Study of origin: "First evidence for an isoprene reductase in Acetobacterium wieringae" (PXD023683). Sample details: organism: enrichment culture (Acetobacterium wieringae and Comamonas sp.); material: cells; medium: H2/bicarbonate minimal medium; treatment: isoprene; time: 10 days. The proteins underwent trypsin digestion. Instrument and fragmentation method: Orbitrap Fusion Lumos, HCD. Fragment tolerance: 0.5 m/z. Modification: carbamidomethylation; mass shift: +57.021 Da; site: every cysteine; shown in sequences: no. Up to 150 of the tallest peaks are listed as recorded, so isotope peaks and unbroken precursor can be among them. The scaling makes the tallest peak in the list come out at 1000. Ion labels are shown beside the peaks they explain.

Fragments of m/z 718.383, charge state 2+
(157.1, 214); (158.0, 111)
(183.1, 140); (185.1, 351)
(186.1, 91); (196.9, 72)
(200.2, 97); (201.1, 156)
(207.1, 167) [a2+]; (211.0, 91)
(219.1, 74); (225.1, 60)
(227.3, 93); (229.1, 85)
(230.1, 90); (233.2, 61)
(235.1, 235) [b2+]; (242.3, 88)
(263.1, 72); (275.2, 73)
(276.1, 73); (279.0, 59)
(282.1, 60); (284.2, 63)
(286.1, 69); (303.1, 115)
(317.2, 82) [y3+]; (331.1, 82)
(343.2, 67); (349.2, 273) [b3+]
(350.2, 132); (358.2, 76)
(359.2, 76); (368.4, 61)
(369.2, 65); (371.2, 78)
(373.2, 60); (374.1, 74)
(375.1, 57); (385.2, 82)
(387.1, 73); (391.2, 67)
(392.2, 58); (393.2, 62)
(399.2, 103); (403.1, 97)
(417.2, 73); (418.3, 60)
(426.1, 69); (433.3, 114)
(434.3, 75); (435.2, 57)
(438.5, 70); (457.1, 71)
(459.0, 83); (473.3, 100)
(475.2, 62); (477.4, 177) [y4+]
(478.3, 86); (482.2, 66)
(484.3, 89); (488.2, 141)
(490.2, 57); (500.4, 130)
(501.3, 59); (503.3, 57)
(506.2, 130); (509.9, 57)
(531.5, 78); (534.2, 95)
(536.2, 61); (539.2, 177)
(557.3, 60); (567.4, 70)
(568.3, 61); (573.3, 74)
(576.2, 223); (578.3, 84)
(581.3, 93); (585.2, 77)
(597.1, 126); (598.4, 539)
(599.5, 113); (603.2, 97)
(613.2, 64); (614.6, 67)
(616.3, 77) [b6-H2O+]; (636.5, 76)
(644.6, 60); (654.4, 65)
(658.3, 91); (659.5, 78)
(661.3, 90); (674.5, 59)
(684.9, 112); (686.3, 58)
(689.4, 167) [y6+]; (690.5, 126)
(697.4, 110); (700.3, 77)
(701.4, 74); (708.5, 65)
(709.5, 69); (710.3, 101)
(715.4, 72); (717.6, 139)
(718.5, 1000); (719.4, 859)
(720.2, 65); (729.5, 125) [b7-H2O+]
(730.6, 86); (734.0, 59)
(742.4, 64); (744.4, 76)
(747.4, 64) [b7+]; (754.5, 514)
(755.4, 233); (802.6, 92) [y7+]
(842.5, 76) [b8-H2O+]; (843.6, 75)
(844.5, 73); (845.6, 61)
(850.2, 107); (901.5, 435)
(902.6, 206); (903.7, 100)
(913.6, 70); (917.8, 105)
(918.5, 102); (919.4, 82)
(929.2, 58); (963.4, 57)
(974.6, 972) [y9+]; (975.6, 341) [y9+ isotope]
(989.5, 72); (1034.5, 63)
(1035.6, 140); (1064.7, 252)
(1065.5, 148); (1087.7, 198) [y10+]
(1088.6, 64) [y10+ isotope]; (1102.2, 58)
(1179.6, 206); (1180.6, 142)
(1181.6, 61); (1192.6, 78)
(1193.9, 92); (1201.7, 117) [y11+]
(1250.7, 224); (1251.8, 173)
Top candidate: YANIGDIIVCAVK - 99%
Chemical formula: C64H106N16O19S; Cleavages seen: 7 of 12